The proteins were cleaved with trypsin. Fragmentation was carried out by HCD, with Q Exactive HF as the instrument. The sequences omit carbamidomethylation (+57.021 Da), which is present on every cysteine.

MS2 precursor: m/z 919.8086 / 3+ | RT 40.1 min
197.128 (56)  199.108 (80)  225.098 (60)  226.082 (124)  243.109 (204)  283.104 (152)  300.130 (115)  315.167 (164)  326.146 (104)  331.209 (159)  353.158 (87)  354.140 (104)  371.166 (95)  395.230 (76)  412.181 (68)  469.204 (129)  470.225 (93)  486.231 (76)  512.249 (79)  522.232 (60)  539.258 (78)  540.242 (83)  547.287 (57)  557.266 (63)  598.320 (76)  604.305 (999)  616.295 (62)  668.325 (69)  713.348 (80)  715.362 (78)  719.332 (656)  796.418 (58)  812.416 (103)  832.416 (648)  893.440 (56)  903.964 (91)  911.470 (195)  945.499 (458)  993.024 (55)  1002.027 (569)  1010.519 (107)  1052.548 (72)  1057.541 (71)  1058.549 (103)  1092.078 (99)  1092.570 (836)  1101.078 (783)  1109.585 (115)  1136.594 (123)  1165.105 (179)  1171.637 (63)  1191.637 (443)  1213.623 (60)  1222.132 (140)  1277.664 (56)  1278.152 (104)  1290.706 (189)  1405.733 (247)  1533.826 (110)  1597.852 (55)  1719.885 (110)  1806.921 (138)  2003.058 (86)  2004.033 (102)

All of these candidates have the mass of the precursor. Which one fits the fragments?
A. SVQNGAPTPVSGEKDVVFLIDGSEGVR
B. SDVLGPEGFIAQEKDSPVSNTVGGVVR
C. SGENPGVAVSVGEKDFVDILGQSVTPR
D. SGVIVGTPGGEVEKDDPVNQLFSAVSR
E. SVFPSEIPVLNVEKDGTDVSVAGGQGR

SVQNGAPTPVSGEKDVVFLIDGSEGVR, candidate A.

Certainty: high
Assigned peaks:
197.13: PV internal
199.11: PT internal
243.11: QN internal
300.13: QNG internal
315.17: b3
331.21: y3
371.17: QNGA internal
395.23: PTPV internal
412.18: b4-NH3
469.20: b5-NH3
470.23: PVSGE internal
486.23: b5
539.26: b6-H2O
540.24: b6-NH3
547.29: y5
557.27: b6
598.32: PVSGEK internal
604.31: y6
668.33: b14-NH3++
719.33: y7
832.42: y8
903.96: y17++
945.50: y9
993.02: y19-H2O++
1002.03: y19++
1052.55: y20++
1092.08: y21-H2O++
1092.57: y10
1101.08: y21++
1136.59: y22++
1165.11: y23++
1191.64: y11
1213.62: y24-NH3++
1222.13: y24++
1290.71: y12
1405.73: y13
1533.83: y14
1719.89: y16
1806.92: y17
2003.06: y19